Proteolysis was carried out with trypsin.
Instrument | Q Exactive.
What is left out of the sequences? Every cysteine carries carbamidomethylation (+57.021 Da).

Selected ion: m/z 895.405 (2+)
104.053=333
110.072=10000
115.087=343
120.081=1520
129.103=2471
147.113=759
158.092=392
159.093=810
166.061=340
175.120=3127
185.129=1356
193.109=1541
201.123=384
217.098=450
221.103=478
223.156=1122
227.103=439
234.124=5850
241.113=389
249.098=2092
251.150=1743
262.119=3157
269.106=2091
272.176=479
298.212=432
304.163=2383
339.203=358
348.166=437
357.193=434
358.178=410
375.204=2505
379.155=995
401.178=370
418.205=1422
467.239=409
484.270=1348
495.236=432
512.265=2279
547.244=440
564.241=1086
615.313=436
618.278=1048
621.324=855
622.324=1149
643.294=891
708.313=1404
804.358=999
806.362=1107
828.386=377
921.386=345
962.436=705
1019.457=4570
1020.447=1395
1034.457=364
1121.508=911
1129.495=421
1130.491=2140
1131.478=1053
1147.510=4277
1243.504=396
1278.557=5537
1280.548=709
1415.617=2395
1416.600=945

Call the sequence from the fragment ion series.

From precursor m/z 895.405 and charge 2+, the neutral mass comes to 1788.795 Da.

For the y series, read from the C-terminus and start from water plus a proton (19.018):
y1 175.120: +156.102 = R
y2 304.163: +129.043 = E
y3 418.205: +114.042 = N
y4 547.244: +129.039 = E
y6 804.358: +257.114 = possibly A + W, or E + Q (order not shown)
y8 962.436: +158.078 = possibly A + S, or G + T (order not shown)
y9 1019.457: +57.021 = G
y10 1147.510: +128.053 = Q
y11 1278.557: +131.047 = M
y12 1415.617: +137.060 = H
MH+ - last y ion: 374.19 = an unassigned stretch

In the b series, reading runs from the N-terminus and begins at a proton (1.007):
b2 262.119: +261.112 = possibly F + N (order not shown)
b3 375.204: +113.085 = L/I
b4 512.265: +137.061 = H
b 828.386: +316.121 = possibly C(+57.02) + R (order not shown)

Result: <gap 261.112>LHMQG<gap 158.078><gap 257.114>ENER, incomplete where a mass is shown. Any L could be I.

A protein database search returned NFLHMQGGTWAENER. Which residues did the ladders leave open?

NF weighs 261.111, for the gap of 261.112.
GT weighs 158.069, for the gap of 158.078.
WA weighs 257.116, for the gap of 257.114.
Its calculated mass is 1788.800 Da, and the precursor gives 1788.795.

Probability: 99%
Peak assignments: 110.07 -> imm(H) | 234.12 -> a2 | 1278.56 -> y11 | 1019.46 -> y9 | 1147.51 -> y10 | 262.12 -> b2 | 175.12 -> y1 | 375.20 -> b3 | 1415.62 -> y12 | 304.16 -> y2 | 512.27 -> b4 | 1130.49 -> y10-NH3 | 269.11 -> int. HM | 251.15 -> int. LH | 120.08 -> imm(F) | 418.21 -> y3 | 708.31 -> y12²⁺ | 484.27 -> a4 | 223.16 -> int. LH-CO | 804.36 -> y6 | 159.09 -> imm(W) | 962.44 -> y8 | 547.24 -> y4 | 357.19 -> b3-H2O | 495.24 -> b4-NH3 | 1129.50 -> y10-H2O | 358.18 -> b3-NH3 | 158.09 -> y1-NH3 | 241.11 -> int. HM-CO | 828.39 -> b7 | 401.18 -> y3-NH3 | 104.05 -> imm(M)